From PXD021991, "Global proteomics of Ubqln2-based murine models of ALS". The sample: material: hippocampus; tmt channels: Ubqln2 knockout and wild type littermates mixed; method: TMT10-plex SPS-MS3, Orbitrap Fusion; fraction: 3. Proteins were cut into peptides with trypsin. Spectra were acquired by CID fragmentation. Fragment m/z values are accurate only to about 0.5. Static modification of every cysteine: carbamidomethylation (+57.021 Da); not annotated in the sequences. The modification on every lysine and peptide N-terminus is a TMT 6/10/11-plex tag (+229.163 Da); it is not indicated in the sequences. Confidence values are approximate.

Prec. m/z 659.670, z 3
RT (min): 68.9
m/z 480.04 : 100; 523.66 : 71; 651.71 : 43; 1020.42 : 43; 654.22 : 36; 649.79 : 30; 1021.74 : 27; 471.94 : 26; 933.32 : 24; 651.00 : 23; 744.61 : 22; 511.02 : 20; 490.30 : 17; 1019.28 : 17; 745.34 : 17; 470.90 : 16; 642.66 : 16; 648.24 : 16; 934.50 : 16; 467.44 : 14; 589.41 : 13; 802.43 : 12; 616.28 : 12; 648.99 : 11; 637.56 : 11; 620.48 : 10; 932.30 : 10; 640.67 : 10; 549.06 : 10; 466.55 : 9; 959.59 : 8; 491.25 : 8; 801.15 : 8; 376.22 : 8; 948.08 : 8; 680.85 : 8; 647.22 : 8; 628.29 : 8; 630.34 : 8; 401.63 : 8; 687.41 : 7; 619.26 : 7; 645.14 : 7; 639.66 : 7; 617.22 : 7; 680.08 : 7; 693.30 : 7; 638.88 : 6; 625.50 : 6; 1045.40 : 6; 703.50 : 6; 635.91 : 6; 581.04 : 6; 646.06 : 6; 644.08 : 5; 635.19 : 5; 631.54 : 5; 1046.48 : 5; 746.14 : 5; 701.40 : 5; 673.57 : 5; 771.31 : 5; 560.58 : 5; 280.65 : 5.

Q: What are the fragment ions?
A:
| m/z | ion |
|---|---|
| 376.22 | y1 |
| 466.55 | b6^2 |
| 470.90 | y6-18^2 |
| 480.04 | y6^2 |
| 490.30 | y2 |
| 523.66 | y7^2 |
| 616.28 | b9^2 |
| 619.26 | y3 |
| 744.61 | b11^2 |
| 932.30 | b6 |
| 1045.40 | y7 |

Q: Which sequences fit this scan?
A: QGAEWMSPNQENK
Confidence in the match: 0.95

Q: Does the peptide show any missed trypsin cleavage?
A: There are none.

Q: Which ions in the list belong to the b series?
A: b6, b9 and b11.

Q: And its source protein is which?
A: Protocadherin-9 (PCDH9, Q9HC56, Homo sapiens), residues 852 to 864; it is shared, with other genes numbering 1.

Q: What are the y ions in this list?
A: y1, y2, y3, y6 and y7.